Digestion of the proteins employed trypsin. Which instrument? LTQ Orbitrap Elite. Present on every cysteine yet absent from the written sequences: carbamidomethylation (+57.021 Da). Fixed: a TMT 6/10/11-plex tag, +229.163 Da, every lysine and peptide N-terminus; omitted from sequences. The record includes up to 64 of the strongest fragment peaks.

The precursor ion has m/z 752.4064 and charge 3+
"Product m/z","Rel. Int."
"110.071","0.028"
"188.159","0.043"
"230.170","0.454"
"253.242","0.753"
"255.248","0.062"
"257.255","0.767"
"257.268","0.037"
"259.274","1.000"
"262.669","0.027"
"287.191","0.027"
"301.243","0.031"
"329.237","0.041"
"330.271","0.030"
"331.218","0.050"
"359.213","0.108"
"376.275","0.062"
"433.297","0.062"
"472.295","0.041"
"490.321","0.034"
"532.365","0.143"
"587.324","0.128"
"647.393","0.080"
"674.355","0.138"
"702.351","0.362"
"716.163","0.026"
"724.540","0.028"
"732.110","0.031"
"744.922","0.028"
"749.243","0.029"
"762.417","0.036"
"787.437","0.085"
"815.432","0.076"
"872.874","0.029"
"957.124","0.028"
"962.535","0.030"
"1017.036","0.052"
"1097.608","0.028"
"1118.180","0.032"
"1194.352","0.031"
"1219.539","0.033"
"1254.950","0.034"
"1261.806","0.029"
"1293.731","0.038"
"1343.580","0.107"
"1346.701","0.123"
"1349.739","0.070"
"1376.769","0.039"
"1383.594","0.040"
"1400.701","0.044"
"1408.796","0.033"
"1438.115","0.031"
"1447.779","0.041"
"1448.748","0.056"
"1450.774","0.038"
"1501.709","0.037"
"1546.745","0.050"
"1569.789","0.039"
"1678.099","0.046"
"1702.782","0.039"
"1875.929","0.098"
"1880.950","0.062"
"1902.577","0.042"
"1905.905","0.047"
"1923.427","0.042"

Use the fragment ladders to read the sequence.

The 3+ precursor at m/z 752.4064 corresponds to a neutral mass of 2254.197 Da.

y ladder, starting at 19.018 for water plus a proton, read from the C-terminus:
y1 376.275: +357.257 = K(+229.16)
y2 433.297: +57.022 = G
y3 532.365: +99.068 = V
y4 647.393: +115.028 = D
y5 762.417: +115.024 = D
y? 1293.731: +531.314 = unidentified residues
End of the y ladder to MH+: 961.47 = unidentified residues

b series read N-terminus first; origin at a proton (1.007):
b1 359.213: +358.206 = E with the terminal +229.16
b2 472.295: +113.082 = L/I
b3 587.324: +115.029 = D
b4 702.351: +115.027 = D
b5 815.432: +113.081 = L/I

b 815.432 plus y 1293.731 differs from the neutral mass plus two protons by 147.05 = M(+15.99)

Combined: ELDDLM[Oxidation][531.314 Da]DDVGK. These steps give only the mass of each gap. Each L may be isoleucine.

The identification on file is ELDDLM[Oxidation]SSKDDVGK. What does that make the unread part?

531.314: SSK[TMT6plex], 531.322 by calculation
Total: 2254.197 Da calculated, 2254.197 Da from the precursor.

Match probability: 0.99
Annotation:
* 230.17 = whole tag
* 331.22 = a1
* 359.21 = b1
* 376.28 = y1
* 433.30 = y2
* 472.30 = b2
* 532.37 = y3
* 587.32 = b3
* 647.39 = y4
* 674.36 = a4
* 702.35 = b4
* 762.42 = y5
* 787.44 = a5
* 815.43 = b5
* 1293.73 = y8
* 1376.77 = y9-64